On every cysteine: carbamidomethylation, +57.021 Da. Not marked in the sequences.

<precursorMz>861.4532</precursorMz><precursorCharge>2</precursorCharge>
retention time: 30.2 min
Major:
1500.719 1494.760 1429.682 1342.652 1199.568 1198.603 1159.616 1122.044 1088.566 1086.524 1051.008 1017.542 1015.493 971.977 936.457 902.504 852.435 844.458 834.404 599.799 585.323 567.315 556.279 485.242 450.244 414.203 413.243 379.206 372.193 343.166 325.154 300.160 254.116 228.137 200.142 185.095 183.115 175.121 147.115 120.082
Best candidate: QVFSTAADGQTQVEIK, likely
Neutral mass: 1720.892 Da
Fragment matches: [(120.082, "imm F"), (147.115, "y1"), (200.142, "a2"), (228.137, "b2"), (902.504, "y8"), (1017.542, "y9"), (1088.566, "y10"), (1159.616, "y11"), (1494.760, "y14")]

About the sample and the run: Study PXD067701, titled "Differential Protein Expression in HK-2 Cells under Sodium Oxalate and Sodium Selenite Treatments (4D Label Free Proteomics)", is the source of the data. Sample organism: Homo sapiens. Sample conditions: strain: HK-2; material: cells. Digestion enzyme: trypsin. Tandem mass spectra were obtained on Q Exactive by means of HCD fragmentation.